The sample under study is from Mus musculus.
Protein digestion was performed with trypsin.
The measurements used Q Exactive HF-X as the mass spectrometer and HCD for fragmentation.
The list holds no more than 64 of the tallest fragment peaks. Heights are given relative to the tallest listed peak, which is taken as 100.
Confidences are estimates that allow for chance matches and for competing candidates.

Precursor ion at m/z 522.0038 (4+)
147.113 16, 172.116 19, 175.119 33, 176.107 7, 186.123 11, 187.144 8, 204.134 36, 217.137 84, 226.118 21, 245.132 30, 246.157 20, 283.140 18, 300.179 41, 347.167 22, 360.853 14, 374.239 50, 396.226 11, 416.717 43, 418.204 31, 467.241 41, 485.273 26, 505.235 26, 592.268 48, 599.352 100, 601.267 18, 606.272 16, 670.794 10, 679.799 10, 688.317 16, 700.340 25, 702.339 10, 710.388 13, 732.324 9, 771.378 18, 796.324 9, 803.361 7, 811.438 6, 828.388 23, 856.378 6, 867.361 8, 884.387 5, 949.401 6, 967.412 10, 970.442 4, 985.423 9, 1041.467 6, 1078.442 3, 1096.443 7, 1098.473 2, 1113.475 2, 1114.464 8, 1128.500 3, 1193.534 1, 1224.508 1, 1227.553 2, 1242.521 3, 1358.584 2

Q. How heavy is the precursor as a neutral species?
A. Neutral mass: 2083.986 Da; formula: (m/z − 1.00728) × 4.

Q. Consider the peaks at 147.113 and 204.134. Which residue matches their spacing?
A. A difference of 57.021 is observed; it matches glycine (G), residue mass 57.021.

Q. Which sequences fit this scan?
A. MLEEKDHSASTEQPQGLGK - 99%

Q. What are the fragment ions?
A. [(147.113, "y1"), (204.134, "y2"), (374.239, "y4"), (599.352, "y6"), (300.179, "y6^2+"), (245.132, "b2"), (1041.467, "b9"), (1128.500, "b10"), (1358.584, "b12"), (679.799, "b12^2+"), (856.378, "b15^2+"), (186.123, "y2-18"), (485.273, "y5-17"), (710.388, "y7-17"), (606.272, "b11-18^2+"), (670.794, "b12-18^2+"), (217.137, "a2"), (226.118, "int QP"), (283.140, "int PQG"), (396.226, "int PQGL")]

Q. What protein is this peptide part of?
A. Zinc finger CCCH-type antiviral protein 1-like (Zc3hav1l, Q8BFR1), residues 254 to 272.

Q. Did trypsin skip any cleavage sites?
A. 1 left uncut: after K5.